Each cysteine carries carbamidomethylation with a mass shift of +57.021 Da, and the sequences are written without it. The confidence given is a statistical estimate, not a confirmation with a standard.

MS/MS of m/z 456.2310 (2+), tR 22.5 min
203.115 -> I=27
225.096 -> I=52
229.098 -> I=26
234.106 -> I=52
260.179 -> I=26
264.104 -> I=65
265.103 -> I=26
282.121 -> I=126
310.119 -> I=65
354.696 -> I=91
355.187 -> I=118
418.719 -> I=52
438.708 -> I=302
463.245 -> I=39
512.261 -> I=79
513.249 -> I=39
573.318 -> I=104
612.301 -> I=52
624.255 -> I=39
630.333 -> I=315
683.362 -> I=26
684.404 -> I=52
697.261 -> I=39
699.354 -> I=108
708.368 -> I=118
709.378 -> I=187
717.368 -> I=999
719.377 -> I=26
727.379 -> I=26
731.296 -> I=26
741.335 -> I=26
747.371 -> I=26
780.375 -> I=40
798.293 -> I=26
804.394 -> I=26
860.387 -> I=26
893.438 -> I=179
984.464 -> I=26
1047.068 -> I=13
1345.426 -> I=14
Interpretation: GHSGPMGLR (prob. 99%)
Modified residues: none
Chemical formula: C37H62N14O11S
Share of listed intensity explained: 51%
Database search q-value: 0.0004
Stretches of unproven order: G1-H2, P5-G7, L8-R9
Identified fragments:
203.115 -> I=27 = none
225.096 -> I=52 = internal HS
229.098 -> I=26 = internal PM
234.106 -> I=52 = none
260.179 -> I=26 = none
264.104 -> I=65 = b3-H2O
265.103 -> I=26 = none
282.121 -> I=126 = b3
310.119 -> I=65 = none
354.696 -> I=91 = none
355.187 -> I=118 = none
418.719 -> I=52 = y8-H2O²⁺
438.708 -> I=302 = none
463.245 -> I=39 = none
512.261 -> I=79 = none
513.249 -> I=39 = none
573.318 -> I=104 = y5
612.301 -> I=52 = none
624.255 -> I=39 = b7
630.333 -> I=315 = y6
683.362 -> I=26 = none
684.404 -> I=52 = none
697.261 -> I=39 = none
699.354 -> I=108 = y7-H2O
708.368 -> I=118 = none
709.378 -> I=187 = none
717.368 -> I=999 = y7
719.377 -> I=26 = none
727.379 -> I=26 = none
731.296 -> I=26 = none
741.335 -> I=26 = none
747.371 -> I=26 = none
780.375 -> I=40 = none
798.293 -> I=26 = none
804.394 -> I=26 = none
860.387 -> I=26 = none
893.438 -> I=179 = none
984.464 -> I=26 = none
1047.068 -> I=13 = none
1345.426 -> I=14 = none

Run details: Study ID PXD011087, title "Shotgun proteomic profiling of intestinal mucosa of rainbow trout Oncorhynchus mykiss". The sample comes from Oncorhynchus mykiss. Sample conditions: material: posterior intestinal mucosa; treatment: mock exposure (sterile tryptic soya broth); time: 3 days post exposure; extract: FASP tryptic digest. The peptides result from digestion with trypsin. Which instrument? TripleTOF 5600.